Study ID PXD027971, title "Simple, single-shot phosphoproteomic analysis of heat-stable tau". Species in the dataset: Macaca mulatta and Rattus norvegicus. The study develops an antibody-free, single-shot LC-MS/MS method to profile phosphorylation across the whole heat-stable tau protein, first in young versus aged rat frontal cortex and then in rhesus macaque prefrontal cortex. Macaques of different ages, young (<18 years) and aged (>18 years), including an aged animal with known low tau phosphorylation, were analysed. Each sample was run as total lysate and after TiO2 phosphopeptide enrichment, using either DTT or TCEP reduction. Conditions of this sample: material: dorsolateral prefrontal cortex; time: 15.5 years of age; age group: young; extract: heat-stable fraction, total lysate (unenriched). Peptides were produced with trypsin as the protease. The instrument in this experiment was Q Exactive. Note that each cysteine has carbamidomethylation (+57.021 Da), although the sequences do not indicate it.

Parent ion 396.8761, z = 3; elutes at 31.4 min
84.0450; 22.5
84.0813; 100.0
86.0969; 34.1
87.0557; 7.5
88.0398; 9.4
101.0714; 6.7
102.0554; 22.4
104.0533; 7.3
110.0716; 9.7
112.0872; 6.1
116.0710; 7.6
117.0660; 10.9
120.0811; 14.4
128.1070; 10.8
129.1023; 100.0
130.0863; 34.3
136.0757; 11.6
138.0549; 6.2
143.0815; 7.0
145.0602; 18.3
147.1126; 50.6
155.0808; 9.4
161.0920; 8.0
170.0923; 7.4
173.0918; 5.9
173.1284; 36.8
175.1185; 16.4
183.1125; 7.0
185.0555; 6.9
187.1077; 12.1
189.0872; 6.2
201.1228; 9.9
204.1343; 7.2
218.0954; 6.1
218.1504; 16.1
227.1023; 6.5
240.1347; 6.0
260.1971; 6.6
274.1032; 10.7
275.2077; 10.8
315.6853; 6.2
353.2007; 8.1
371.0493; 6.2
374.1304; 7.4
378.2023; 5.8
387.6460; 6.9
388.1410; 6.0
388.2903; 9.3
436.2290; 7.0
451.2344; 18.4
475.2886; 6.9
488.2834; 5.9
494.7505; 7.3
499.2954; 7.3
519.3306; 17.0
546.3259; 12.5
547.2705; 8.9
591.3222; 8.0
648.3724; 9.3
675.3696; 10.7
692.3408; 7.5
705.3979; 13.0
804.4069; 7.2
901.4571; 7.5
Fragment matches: K-NH3 immonium = 84.08; y1-H2O = 129.10; y1 = 147.11; a2 = 173.13; y1-NH3 = 130.09; E-H2O immonium = 84.05; E immonium = 102.06; y8++ = 451.23; y2 = 218.15; y6 = 675.37; b2 = 201.12; y5 = 547.27; y8 = 901.46; y9++ = 494.75; y7 = 804.41; b2-H2O = 183.11
Proposed sequence: VTSPEKAEEAK (99%)
Modified residues: none
Theoretical neutral mass: 1187.6034 Da
Mass error: +2.6 ppm
Bonds covered: 7 of 10
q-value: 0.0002
Order taken from the database: V1-T2, A7-E9
Another precursor seems to contribute: SGEMIKK (2+, m/z 396.72): b2 = 145.06; b3 = 274.10; y2 = 275.21; y3 = 388.29; y4 = 519.33; y5 = 648.37; y6 = 705.40